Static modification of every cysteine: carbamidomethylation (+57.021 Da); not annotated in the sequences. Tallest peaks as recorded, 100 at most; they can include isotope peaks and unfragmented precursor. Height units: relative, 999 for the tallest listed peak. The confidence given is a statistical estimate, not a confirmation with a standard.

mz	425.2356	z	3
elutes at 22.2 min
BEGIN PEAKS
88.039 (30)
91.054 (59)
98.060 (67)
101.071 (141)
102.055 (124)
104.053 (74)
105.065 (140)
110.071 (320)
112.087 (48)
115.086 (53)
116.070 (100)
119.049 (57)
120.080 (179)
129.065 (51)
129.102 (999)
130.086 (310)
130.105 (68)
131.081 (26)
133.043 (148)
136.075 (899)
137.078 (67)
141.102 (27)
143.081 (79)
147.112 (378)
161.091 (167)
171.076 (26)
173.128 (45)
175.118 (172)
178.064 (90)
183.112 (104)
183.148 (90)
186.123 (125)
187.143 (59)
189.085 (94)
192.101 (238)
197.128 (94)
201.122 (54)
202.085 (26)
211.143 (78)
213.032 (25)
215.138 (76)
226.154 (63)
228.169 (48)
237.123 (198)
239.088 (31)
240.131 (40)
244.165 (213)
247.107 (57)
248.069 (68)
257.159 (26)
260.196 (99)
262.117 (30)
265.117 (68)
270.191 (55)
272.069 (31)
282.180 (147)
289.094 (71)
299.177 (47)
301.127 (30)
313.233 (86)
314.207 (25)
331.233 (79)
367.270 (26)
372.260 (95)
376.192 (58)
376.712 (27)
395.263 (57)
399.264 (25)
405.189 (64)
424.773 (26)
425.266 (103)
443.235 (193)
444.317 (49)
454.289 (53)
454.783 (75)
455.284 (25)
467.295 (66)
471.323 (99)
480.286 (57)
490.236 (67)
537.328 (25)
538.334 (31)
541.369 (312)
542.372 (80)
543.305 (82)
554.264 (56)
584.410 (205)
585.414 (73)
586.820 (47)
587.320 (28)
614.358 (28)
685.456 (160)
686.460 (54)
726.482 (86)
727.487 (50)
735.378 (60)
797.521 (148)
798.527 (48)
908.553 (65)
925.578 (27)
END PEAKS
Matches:
- TSCQAGKPLALK (confidence 99%)
Calculated monoisotopic mass: 1272.6860 Da
Error: -0.8 ppm
Cleavages seen: 10 of 11
From protein: RANGAP1 (MEDL_33489, A0A8S3SIB2)
Location: 212-223
Organism: Mytilus edulis
Stretches of unproven order: G6-K7
Marked peaks: 101.071 imm(Q); 129.102 y(1)-H2O; 130.086 y(1)-NH3; 130.105 y(1)-H2O isotope; 133.043 imm(C(cam)); 147.112 y(1); 161.091 a(2); 171.076 b(2)-H2O; 189.085 b(2); 257.159 int(AGK); 260.196 y(2); 282.180 int(PLA); 314.207 y(3)-NH3; 331.233 y(3); 395.263 int(PLAL); 399.264 y(8)++; 444.317 y(4); 454.783 y(9)-NH3++; 455.284 y(9)-NH3++ isotope; 541.369 y(5); 542.372 y(5) isotope; 543.305 y(10)++; 586.820 y(11)++; 587.320 y(11)++ isotope; 726.482 y(7); 727.487 y(7) isotope; 797.521 y(8); 798.527 y(8) isotope; 908.553 y(9)-NH3; 925.578 y(9)

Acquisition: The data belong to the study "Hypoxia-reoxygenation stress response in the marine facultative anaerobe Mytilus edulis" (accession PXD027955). Sample: Mytilus edulis. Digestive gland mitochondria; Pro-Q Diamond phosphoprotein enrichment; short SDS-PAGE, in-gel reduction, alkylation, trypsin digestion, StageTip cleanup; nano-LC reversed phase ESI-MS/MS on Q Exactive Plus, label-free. Sample conditions: material: digestive gland mitochondria; extract: phosphoprotein enrichment; treatment: hypoxia-reoxygenation (10 min anoxia, 15 min reoxygenation). Protease for the digest: trypsin.